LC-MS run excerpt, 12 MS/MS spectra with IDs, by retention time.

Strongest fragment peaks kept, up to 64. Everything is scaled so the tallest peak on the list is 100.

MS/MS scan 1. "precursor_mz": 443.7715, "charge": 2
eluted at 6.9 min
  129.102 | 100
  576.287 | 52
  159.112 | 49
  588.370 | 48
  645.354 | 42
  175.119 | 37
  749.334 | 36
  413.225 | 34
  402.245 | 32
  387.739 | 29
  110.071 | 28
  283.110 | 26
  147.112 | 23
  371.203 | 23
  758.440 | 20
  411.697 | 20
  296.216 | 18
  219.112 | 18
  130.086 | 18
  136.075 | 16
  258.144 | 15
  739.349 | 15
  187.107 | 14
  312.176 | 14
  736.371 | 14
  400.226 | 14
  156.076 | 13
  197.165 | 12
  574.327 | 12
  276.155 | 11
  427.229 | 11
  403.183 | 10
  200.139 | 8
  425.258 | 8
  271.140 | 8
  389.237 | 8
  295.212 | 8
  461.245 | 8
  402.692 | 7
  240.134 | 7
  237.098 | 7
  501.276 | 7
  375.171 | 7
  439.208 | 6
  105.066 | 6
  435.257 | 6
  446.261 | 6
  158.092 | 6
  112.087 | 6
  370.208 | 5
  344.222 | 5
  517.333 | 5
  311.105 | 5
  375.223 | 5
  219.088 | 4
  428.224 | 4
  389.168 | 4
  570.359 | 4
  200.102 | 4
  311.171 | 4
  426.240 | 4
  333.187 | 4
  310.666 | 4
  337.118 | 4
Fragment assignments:
  147.112 y1 +K
  375.223 y3 +LD
  645.354 y6 +AAQ
  758.440 y7 +L
  129.102 y1-H2O
  130.086 y1-NH3
  295.212 b3-H2O
  435.257 p-NH3++
First choice: KLAAQLDK
Assignment confidence: very likely, 85%
Other candidates: none of these, long shot, 15%
Source protein: Guanylate-binding protein 3 (GBP3, Q9H0R5)
Precursor neutral mass: 885.528 Da
Order not shown by the fragments: A3-Q5, L6-D7

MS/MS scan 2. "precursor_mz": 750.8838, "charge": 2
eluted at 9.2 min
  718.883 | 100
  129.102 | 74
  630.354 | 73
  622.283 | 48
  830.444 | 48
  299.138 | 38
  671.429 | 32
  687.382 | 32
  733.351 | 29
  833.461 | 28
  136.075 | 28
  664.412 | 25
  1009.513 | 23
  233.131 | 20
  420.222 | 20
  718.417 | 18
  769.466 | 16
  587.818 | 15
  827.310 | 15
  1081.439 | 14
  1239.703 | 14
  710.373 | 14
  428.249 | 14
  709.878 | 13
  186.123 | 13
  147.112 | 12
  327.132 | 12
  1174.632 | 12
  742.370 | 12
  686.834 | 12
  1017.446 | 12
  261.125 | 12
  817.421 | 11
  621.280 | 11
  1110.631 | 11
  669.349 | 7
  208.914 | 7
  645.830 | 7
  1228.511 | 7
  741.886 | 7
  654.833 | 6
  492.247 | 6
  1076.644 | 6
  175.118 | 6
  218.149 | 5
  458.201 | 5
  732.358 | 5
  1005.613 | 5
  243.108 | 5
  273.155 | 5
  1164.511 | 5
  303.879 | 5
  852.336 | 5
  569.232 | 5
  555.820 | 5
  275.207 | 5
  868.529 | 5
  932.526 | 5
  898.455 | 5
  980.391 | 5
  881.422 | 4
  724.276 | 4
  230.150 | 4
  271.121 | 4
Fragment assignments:
  147.112 y1 +K
  492.247 y4 +PTM(ox)
  833.461 y7 +GRK
  932.526 y8 +V
  1174.632 y10 +NQ
  587.818 y10++
  669.349 y11++ +Y
  327.132 b2 +YY
  569.232 b4 +NQ
  881.422 b7 +VGR
  1009.513 b8 +K
  129.102 y1-H2O
  230.150 y2-CH4SO
  428.249 y4-CH4SO
  769.466 y7-CH4SO
  868.529 y8-CH4SO
  1110.631 y10-CH4SO
  555.820 y10-CH4SO++
  299.138 a2
  718.883 p-CH4SO++
  742.370 p-NH3++
  136.075 immonium Y
First choice: YYNQVGRKPTM(ox)K
Assignment confidence: near certain, 99%
Source protein: Ferrochelatase, mitochondrial (FECH, P22830)
Precursor neutral mass: 1499.753 Da
Order not shown by the fragments: N3-Q4, G6-R7, P9-M11

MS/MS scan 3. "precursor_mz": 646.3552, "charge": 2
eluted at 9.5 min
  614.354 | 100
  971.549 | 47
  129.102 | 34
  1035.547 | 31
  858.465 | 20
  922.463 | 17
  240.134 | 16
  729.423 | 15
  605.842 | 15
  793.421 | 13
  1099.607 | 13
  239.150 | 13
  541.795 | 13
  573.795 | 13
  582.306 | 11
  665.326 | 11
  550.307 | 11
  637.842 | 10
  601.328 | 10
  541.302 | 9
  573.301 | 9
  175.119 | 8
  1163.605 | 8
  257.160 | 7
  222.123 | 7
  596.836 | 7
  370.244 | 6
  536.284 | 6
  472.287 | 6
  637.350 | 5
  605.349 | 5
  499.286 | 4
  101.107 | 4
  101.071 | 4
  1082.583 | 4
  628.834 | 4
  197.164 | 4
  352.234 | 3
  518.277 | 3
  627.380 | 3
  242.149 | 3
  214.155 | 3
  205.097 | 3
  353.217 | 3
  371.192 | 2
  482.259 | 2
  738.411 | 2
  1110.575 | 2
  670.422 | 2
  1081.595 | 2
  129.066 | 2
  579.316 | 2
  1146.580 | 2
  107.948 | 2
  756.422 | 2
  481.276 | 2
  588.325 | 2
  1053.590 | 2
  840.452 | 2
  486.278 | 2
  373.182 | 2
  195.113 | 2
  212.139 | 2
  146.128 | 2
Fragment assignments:
  175.119 y1 +R
  536.284 y4 +TLM(ox)
  665.326 y5 +E
  793.421 y6 +K
  922.463 y7 +E
  1035.547 y8 +L
  518.277 y8++
  1163.605 y9 +Q
  582.306 y9++
  257.160 b2 +KQ
  370.244 b3 +L
  499.286 b4 +E
  627.380 b5 +K
  756.422 b6 +E
  472.287 y4-CH4SO
  601.328 y5-CH4SO
  729.423 y6-CH4SO
  858.465 y7-CH4SO
  971.549 y8-CH4SO
  486.278 y8-CH4SO++
  1099.607 y9-CH4SO
  1146.580 y9-NH3
  550.307 y9-CH4SO++
  573.301 y9-H2O++
  573.795 y9-NH3++
  239.150 b2-H2O
  240.134 b2-NH3
  352.234 b3-H2O
  353.217 b3-NH3
  481.276 b4-H2O
  482.259 b4-NH3
  738.411 b6-H2O
  1053.590 b9-CH4SO
  101.107 a1
  614.354 p-CH4SO++
  637.350 p-H2O++
  637.842 p-NH3++
  371.192 internal-QLE
  101.071 immonium Q
First choice: KQLEKETLM(ox)R
Assignment confidence: near certain, 99%
Source protein: Lamin-B2 (LMNB2, Q03252)
Precursor neutral mass: 1290.696 Da
Order not shown by the fragments: T7-M9

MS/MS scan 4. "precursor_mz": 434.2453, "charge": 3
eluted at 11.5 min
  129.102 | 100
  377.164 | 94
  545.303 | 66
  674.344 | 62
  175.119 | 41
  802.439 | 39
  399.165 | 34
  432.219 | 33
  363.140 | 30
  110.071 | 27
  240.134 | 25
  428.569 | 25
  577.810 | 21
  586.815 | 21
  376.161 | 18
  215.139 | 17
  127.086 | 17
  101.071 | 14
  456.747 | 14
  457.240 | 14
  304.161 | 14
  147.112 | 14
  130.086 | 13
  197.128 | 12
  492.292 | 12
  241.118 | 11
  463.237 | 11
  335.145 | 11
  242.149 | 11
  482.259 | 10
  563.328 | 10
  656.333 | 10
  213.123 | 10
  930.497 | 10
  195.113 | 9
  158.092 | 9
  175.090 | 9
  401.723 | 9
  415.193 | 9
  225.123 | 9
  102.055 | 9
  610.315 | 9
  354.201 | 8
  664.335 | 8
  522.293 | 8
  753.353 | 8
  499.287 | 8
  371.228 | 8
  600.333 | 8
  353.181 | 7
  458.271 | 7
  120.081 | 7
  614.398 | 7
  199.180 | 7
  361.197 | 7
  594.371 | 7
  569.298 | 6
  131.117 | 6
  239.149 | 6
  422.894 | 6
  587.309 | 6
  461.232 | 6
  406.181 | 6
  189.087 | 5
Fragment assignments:
  175.119 y1 +R
  304.161 y2 +E
  432.219 y3 +Q
  545.303 y4 +L
  674.344 y5 +E
  802.439 y6 +K
  401.723 y6++
  930.497 y7 +Q
  522.293 y8++ +L
  586.815 y9++ +E
  371.228 b3 +KEL
  499.287 b4 +Q
  158.092 y1-NH3
  415.193 y3-NH3
  656.333 y5-H2O
  456.747 y7-H2O++
  457.240 y7-NH3++
  577.810 y9-H2O++
  240.134 b2-H2O
  241.118 b2-NH3
  354.201 b3-NH3
  482.259 b4-NH3
  428.569 p-NH3+++
  242.149 internal-LQ
  101.071 immonium Q
  102.055 immonium E
First choice: KELQKELQER
Assignment confidence: near certain, 99%
Source protein: eIF5-mimic protein 1 (BZW2, Q9Y6E2)
Precursor neutral mass: 1299.714 Da
Order not shown by the fragments: none

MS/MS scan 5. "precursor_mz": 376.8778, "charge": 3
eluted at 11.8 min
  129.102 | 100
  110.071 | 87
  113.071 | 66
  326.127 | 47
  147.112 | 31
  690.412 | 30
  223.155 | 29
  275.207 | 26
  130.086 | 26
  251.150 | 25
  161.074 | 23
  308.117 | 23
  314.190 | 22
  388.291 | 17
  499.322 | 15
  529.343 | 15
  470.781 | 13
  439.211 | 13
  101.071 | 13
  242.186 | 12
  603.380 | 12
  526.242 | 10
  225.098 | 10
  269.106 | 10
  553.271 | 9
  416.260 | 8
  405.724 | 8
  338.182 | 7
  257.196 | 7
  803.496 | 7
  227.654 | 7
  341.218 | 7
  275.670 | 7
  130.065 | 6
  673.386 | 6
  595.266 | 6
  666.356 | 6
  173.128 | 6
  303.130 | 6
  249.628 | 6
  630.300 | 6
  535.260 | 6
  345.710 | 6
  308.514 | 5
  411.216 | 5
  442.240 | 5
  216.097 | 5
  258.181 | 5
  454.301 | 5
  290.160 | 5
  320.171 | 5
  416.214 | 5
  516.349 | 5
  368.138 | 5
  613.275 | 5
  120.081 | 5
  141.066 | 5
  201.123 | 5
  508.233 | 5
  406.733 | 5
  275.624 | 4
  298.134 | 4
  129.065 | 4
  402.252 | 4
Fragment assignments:
  147.112 y1 +K
  275.207 y2 +K
  388.291 y3 +I
  516.349 y4 +Q
  603.380 y5 +S
  690.412 y6 +S
  345.710 y6++
  803.496 y7 +I
  402.252 y7++
  470.781 y8++ +H
  314.190 y8+++
  326.127 b3 +GMH
  439.211 b4 +I
  526.242 b5 +S
  613.275 b6 +S
  129.102 y1-H2O
  130.086 y1-NH3
  257.196 y2-H2O
  258.181 y2-NH3
  499.322 y4-NH3
  673.386 y6-NH3
  308.117 b3-H2O
  508.233 b5-H2O
  595.266 b6-H2O
  161.074 a2
  298.134 a3
  411.216 a4
  173.128 internal-IS-CO
  201.123 internal-IS
  216.097 internal-SQ
  223.155 internal-HI-CO
  242.186 internal-IK
  251.150 internal-HI
  269.106 internal-MH
  303.130 internal-SSQ
  320.171 internal-HIS-H2O
  338.182 internal-HIS
  416.214 internal-ISSQ
  101.071 immonium Q
  110.071 immonium H
First choice: GMHISSQIKK
Assignment confidence: near certain, 99%
Source protein: Titin (TTN, Q8WZ42)
Precursor neutral mass: 1127.612 Da
Order not shown by the fragments: G1-M2

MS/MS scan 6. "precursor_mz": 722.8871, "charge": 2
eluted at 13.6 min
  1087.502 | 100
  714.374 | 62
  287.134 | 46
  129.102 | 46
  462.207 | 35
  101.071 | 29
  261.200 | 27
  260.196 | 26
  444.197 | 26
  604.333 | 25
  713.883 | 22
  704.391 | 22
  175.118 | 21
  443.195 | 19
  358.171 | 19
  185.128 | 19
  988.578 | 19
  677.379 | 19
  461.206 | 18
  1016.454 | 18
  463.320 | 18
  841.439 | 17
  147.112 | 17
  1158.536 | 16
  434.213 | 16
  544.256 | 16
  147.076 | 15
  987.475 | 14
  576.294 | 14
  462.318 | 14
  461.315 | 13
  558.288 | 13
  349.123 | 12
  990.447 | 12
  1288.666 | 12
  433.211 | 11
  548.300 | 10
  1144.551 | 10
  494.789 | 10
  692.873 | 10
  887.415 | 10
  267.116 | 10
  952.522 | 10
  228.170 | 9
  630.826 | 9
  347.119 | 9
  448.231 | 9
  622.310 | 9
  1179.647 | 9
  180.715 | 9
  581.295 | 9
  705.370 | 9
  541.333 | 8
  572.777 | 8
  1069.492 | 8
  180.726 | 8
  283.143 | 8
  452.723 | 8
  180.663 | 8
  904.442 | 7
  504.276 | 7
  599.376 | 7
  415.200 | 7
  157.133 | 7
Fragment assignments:
  175.118 y1 +R
  448.231 y3 +IC(cam)
  604.333 y4 +R
  904.442 y7 +QGD
  452.723 y7++
  581.295 y9++ +KE
  630.826 y10++ +V
  185.128 b2 +AL
  541.333 b5 +VKE
  841.439 b8 +QGD
  887.415 y7-NH3
  1016.454 y8-NH3
  1144.551 y9-NH3
  572.777 y9-NH3++
  622.310 y10-NH3++
  157.133 a2
  713.883 p-H2O++
  714.374 p-NH3++
  101.071 immonium Q
First choice: ALVKEQGDRIC(cam)R
Assignment confidence: near certain, 99%
Source protein: Coronin-1B (CORO1B, Q9BR76)
Precursor neutral mass: 1443.760 Da
Order not shown by the fragments: A1-L2, K4-E5, Q6-D8, I10-C11

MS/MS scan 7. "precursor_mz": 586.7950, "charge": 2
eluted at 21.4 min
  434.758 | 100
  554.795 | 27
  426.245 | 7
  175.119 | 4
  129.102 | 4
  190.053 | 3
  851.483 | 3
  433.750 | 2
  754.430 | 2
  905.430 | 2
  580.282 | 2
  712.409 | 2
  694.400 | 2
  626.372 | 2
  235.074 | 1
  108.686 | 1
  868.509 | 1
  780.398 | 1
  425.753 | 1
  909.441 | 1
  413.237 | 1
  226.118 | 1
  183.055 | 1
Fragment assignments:
  175.119 y1 +R
  868.509 y8
  434.758 y8++
  190.053 b1 +(ac)-M(ox)
  626.372 y5-NH3
  754.430 y7-NH3
  851.483 y8-NH3
  426.245 y8-NH3++
  554.795 p-CH4SO++
  226.118 internal-PGA
First choice: (ac)-M(ox)DPGAALQRR
Assignment confidence: very likely, 90%
Source protein: Ras-related protein Rab-12 (RAB12, Q6IQ22)
Precursor neutral mass: 1171.575 Da
Order not shown by the fragments: P3-R9

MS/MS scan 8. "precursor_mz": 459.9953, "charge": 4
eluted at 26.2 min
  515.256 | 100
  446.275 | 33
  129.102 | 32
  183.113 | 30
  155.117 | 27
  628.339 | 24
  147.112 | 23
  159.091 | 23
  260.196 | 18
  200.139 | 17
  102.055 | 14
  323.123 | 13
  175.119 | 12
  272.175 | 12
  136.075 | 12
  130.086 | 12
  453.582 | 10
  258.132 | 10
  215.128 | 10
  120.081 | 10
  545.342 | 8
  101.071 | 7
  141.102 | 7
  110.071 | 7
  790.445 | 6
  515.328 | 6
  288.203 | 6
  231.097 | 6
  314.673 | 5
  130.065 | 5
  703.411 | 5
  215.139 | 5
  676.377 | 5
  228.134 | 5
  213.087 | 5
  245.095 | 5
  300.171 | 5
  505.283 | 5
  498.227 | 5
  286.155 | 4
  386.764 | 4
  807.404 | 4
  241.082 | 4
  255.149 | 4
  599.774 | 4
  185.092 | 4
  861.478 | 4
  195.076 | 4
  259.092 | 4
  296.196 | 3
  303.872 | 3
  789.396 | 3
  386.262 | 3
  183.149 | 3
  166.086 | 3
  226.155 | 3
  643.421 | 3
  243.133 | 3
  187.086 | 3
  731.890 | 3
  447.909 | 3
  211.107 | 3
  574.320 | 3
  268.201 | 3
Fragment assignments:
  147.112 y1 +K
  260.196 y2 +L
  446.275 y3 +W
  545.342 y4 +V
  703.411 y6 +GT
  790.445 y7 +S
  861.478 y8 +A
  676.377 y12++
  228.134 b2 +NL
  129.102 y1-H2O
  130.086 y1-NH3
  215.128 y3-NH3++
  731.890 y13-H2O++
  211.107 b2-NH3
  515.256 b9-H2O++
  200.139 a2
  215.139 internal-LE-CO
  226.155 internal-PK
  231.097 internal-EE-CO
  241.082 internal-EE-H2O
  243.133 internal-LE
  259.092 internal-EE
  272.175 internal-WL-CO
  286.155 internal-VW
  300.171 internal-WL
  101.071 immonium Q
  102.055 immonium E
  110.071 immonium H
  159.091 immonium W
First choice: NLEEPKHQASGTVWLK
Assignment confidence: near certain, 99%
Source protein: Integrin alpha-7 (ITGA7, Q13683)
Precursor neutral mass: 1835.952 Da
Order not shown by the fragments: N1-L2, P5-Q8, G11-T12

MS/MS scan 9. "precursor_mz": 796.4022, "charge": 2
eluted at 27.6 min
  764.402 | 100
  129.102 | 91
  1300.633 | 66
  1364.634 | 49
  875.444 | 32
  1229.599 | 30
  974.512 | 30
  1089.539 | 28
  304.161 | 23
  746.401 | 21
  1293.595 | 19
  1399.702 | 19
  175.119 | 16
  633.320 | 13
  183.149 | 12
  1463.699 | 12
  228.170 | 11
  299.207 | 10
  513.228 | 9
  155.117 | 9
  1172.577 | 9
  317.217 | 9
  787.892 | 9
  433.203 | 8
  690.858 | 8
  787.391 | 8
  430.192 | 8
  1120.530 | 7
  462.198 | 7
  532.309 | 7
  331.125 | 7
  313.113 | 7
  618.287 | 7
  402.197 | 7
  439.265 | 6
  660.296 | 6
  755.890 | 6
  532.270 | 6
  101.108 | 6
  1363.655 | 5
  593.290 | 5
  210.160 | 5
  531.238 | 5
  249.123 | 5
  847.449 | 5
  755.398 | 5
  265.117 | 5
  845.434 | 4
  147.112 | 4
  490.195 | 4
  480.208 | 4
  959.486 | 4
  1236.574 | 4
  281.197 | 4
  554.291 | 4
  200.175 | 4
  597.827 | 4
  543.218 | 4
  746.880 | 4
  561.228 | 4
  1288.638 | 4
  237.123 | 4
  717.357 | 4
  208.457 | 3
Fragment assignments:
  175.119 y1 +R
  304.161 y2 +E
  433.203 y3 +E
  532.270 y4 +V
  633.320 y5 +T
  746.401 y6 +L
  875.444 y7 +E
  974.512 y8 +V
  1089.539 y9 +D
  1236.574 y10 +M(ox)
  1293.595 y11 +G
  1364.634 y12 +A
  1463.699 y13 +V
  228.170 b2 +KV
  299.207 b3 +A
  618.287 b6 +GM(ox)D
  717.357 b7 +V
  959.486 b9 +EL
  1288.638 b12 +TVE
  1172.577 y10-CH4SO
  1229.599 y11-CH4SO
  1300.633 y12-CH4SO
  1399.702 y13-CH4SO
  210.160 b2-H2O
  281.197 b3-H2O
  439.265 b5-CH4SO
  554.291 b6-CH4SO
  101.108 a1
  200.175 a2
  764.402 p-CH4SO++
  787.391 p-H2O++
  787.892 p-NH3++
First choice: KVAGM(ox)DVELTVEER
Assignment confidence: near certain, 99%
Source protein: 14-3-3 protein epsilon (YWHAE, P62258)
Precursor neutral mass: 1590.790 Da
Order not shown by the fragments: none

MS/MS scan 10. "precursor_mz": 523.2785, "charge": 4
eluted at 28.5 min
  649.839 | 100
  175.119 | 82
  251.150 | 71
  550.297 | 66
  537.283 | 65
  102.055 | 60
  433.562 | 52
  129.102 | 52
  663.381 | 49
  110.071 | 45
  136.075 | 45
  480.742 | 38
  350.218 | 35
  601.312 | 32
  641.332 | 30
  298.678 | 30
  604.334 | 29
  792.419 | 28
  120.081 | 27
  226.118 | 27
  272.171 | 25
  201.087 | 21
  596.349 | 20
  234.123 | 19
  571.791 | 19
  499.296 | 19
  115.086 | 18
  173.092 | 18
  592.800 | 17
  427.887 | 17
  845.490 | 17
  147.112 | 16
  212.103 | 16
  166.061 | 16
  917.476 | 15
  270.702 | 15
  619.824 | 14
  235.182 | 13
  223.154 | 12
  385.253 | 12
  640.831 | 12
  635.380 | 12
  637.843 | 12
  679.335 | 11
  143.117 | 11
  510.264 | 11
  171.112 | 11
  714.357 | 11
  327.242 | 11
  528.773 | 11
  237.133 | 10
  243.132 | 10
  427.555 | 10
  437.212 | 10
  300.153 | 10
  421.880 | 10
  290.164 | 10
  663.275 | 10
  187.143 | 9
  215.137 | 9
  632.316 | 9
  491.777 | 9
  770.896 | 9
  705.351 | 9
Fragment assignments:
  175.119 y1 +R
  480.742 y7++
  537.283 y8++ +I
  601.312 y9++ +Q
  649.839 y10++ +P
  433.562 y10+++
  714.357 y11++ +E
  770.896 y12++ +L
  251.150 b2 +LH
  350.218 b3 +V
  550.297 b5 +AE
  663.381 b6 +L
  792.419 b7 +E
  528.773 y8-NH3++
  592.800 y9-NH3++
  640.831 y10-H2O++
  641.332 y10-NH3++
  705.351 y11-H2O++
  223.154 a2
  143.117 internal-VA-CO
  171.112 internal-VA
  173.092 internal-AE-CO
  201.087 internal-AE
  215.137 internal-EL-CO
  226.118 internal-PQ
  237.133 internal-HV
  243.132 internal-EL
  300.153 internal-VAE
  437.212 internal-HVAE
  102.055 immonium E
  110.071 immonium H
First choice: LHVAELEPQISERPC(cam)RR
Assignment confidence: near certain, 99%
Source protein: Obscurin (OBSCN, Q5VST9)
Precursor neutral mass: 2089.085 Da
Order not shown by the fragments: L1-H2, A4-E5, S11-R16

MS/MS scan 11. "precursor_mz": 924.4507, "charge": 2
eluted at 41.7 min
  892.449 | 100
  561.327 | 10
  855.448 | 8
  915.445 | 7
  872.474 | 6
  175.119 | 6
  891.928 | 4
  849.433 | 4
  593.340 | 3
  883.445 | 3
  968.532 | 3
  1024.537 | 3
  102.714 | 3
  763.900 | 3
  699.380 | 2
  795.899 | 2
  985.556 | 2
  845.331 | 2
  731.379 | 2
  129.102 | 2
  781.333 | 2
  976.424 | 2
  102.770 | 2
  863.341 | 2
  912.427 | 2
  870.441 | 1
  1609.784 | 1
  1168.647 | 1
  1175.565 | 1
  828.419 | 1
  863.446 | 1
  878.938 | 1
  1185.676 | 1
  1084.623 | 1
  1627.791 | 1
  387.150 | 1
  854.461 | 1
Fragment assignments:
  175.119 y1 +R
  561.327 y4 +VMR
  872.474 y7 +PVD
  985.556 y8 +I
  1084.623 y9 +V
  1185.676 y10 +T
  593.340 y10++
  731.379 y12++ +M(ox)E
  795.899 y13++ +E
  387.150 b4
  863.341 b8
  976.424 b9 +I
  854.461 y7-H2O
  855.448 y7-NH3
  968.532 y8-NH3
  1168.647 y10-NH3
  699.380 y12-CH4SO++
  763.900 y13-CH4SO++
  845.331 b8-H2O
  912.427 b9-CH4SO
  1609.784 b15-CH4SO
  892.449 p-CH4SO++
  915.445 p-H2O++
First choice: GAEEM(ox)ETVIPVDVMRR
Assignment confidence: near certain, 99%
Source protein: Parkinson disease protein 7 (PARK7, Q99497)
Precursor neutral mass: 1846.887 Da
Order not shown by the fragments: G1-E3, M5-E6, P10-D12, V13-R15

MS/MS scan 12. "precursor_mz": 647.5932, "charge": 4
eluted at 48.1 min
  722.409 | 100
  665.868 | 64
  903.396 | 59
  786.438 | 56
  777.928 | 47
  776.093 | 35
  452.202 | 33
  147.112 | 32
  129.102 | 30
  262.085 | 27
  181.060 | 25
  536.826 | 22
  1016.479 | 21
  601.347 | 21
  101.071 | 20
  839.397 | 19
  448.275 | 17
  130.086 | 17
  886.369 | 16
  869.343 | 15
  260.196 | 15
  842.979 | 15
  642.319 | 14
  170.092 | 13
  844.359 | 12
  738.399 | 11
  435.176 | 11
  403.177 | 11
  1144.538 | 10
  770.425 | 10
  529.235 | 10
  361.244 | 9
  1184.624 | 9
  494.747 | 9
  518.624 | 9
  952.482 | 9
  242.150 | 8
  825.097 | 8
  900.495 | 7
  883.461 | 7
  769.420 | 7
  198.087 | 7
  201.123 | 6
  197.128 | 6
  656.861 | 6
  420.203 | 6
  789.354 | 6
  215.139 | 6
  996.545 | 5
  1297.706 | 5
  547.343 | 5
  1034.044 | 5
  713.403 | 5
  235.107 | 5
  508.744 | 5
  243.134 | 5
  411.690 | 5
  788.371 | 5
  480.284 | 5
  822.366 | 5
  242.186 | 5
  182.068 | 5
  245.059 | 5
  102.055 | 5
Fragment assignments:
  147.112 y1 +K
  260.196 y2 +L
  361.244 y3 +T
  448.275 y4 +S
  547.343 y5 +V
  480.284 y8++ +RQQ
  536.826 y9++ +L
  601.347 y10++ +E
  665.868 y11++ +E
  722.409 y12++ +L
  786.438 y13++ +Q
  842.979 y14++ +L
  900.495 y15++ +D
  738.399 y18+++ +REQ
  776.093 y19+++ +I
  825.097 y20+++ +M(ox)
  262.085 b2 +NM(ox)
  788.371 b6
  903.396 b7 +D
  452.202 b7++
  1016.479 b8 +L
  508.744 b8++
  1144.538 b9 +Q
  129.102 y1-H2O
  130.086 y1-NH3
  242.186 y2-H2O
  656.861 y11-H2O++
  713.403 y12-H2O++
  777.928 y13-NH3++
  198.087 b2-CH4SO
  245.059 b2-NH3
  839.397 b7-CH4SO
  886.369 b7-NH3
  952.482 b8-CH4SO
  197.128 internal-TL-H2O
  215.139 internal-TL
  242.150 internal-LQ
  243.134 internal-LE
  529.235 internal-REQD
  101.071 immonium Q
  102.055 immonium E
First choice: NM(ox)IREQDLQLEELRQQVSTLK
Assignment confidence: near certain, 99%
Source protein: General vesicular transport factor p115 (USO1, O60763)
Precursor neutral mass: 2586.344 Da
Order not shown by the fragments: R4-Q6, R14-Q16

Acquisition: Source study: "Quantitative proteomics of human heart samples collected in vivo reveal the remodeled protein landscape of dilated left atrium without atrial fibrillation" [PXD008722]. The sample is from Homo sapiens. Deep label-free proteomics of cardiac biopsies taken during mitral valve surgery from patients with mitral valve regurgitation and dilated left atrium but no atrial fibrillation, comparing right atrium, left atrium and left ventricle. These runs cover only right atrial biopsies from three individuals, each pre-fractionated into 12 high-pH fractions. Experimental condition: material: right atrium biopsy; clinical group: mitral valve regurgitation; fraction: 12. The sample was digested using trypsin. Which instrument and fragmentation? Q Exactive and HCD.